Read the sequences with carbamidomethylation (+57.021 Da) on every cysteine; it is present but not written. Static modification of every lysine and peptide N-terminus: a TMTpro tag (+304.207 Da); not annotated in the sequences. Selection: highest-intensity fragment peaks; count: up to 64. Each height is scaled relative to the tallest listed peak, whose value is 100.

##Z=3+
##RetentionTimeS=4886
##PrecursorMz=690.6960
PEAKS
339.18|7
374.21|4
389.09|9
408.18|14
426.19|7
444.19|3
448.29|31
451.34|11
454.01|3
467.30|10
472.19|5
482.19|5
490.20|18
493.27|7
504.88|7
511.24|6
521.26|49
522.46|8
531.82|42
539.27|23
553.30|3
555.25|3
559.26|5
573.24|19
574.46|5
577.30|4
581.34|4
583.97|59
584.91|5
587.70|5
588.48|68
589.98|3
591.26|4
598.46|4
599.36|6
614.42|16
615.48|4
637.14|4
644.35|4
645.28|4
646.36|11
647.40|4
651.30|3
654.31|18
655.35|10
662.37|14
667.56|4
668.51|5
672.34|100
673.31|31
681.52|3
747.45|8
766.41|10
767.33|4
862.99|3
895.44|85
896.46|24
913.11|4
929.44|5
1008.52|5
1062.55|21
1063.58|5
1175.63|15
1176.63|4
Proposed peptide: EVLTGEEIPFEFEAR, 90%
PTMs: only the fixed ones
Molecular formula: C88[13C]7H145N19[15N]2O30
Monoisotopic mass: 2069.0642 Da
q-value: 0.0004
Measured neutral mass: 2069.066 Da
Peak annotations:
ion	m/z
y7²⁺	448.29
b6²⁺	467.30
y8²⁺	504.88
b7²⁺	531.82
b8²⁺	588.48
b3	646.36
b3 isotope	647.40
y5	651.30
y11²⁺	662.37
b4	747.45
y7	895.44
y7 isotope	896.46
b13²⁺	913.11
y8	1008.52
b7	1062.55
b7 isotope	1063.58
b8	1175.63
b8 isotope	1176.63

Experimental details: Species: Homo sapiens. Sample conditions: material: retina (macular punch inferior to fovea); mixed in multiplex: post-mortem interval 12 h and 18 h, 7 donors; fraction: high pH fraction 20% acetonitrile. Digest: trypsin. Acquisition: CID on Orbitrap Eclipse. Fragment m/z values are accurate only to about 0.5.